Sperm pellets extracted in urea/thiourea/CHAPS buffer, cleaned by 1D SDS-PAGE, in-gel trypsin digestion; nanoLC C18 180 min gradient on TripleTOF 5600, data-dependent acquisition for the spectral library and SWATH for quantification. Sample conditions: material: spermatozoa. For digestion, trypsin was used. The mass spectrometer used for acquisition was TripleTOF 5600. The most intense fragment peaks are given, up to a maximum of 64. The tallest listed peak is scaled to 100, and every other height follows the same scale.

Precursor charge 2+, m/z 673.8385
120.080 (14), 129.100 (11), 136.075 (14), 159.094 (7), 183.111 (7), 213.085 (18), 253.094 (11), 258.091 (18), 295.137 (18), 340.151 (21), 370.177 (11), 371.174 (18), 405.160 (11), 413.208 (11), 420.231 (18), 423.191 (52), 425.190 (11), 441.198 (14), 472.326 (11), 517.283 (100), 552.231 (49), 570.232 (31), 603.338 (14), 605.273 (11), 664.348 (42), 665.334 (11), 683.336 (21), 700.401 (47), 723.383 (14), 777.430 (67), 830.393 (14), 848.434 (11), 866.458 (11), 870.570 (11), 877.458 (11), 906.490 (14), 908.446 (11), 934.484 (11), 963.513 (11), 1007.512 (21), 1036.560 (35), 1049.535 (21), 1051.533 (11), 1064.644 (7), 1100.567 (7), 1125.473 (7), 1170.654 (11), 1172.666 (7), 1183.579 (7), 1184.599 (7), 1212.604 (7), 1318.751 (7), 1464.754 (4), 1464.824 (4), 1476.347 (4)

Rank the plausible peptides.
[-17.0265]-QVETELFPC[+57.0215]LK [firm]

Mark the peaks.
120.080 imm F; 183.111 a2; 258.091 internal PC[+57.0215]; 340.151 b3; 371.174 internal PC[+57.0215]L; 405.160 internal FPC[+57.0215]; 420.231 y3; 423.191 b4-H2O; 441.198 b4; 517.283 y4; 552.231 b5-H2O; 570.232 b5; 664.348 y5; 665.334 prec-NH3²⁺; 683.336 b6; 777.430 y6; 830.393 b7; 906.490 y7; 1007.512 y8

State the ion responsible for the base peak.
The peak at m/z 517.283 is the ion y4, which here means the last 4 residues (PCLK), charge 1+.

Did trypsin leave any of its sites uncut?
No missed sites.